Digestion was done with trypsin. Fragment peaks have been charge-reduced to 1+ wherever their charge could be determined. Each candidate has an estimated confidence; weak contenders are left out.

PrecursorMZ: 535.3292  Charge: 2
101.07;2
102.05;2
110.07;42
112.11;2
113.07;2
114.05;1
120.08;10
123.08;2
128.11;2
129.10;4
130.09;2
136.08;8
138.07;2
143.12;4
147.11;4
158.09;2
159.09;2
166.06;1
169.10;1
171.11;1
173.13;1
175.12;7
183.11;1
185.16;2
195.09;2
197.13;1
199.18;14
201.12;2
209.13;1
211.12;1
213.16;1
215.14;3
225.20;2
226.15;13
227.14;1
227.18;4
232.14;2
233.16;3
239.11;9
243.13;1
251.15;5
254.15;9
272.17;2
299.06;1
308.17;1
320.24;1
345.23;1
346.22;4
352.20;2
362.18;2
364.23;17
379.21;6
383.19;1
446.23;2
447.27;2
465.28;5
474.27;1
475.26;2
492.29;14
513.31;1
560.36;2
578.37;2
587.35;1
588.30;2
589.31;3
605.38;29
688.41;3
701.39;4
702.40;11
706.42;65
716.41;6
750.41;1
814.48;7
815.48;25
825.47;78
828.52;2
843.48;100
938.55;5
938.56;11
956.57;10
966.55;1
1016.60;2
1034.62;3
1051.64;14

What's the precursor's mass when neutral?
1068.644 Da, where the mass equals 2 times (m/z − 1.00728).

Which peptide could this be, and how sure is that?
1) LLHTILFGR [99%]

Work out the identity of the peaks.
843.48: y7
825.47: y7-H2O
706.42: y6
110.07: immonium H
605.38: y5
364.23: b3
199.18: a2
492.29: y4
938.56: y8-H2O
956.57: y8
120.08: immonium F
239.11: internal HT
175.12: y1
379.21: y3
251.15: internal LH
465.28: b4
227.18: b2
215.14: internal TI
688.41: y6-H2O
158.09: y1-NH3
447.27: b4-H2O
232.14: y2
352.20: internal LHT
560.36: b5-H2O
362.18: y3-NH3
475.26: y4-NH3
578.37: b5
197.13: internal TI-H2O
211.12: internal HT-CO

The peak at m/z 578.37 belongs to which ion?
It is b5 at m/z 578.37: the first 5 residues (LLHTI), charge 1+.

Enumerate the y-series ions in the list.
y1, y2, y3, y4, y5, y6, y7 and y8.

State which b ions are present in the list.
b2, b3, b4 and b5.

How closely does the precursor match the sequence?
Calc. m/z 535.3295, error -0.5 ppm.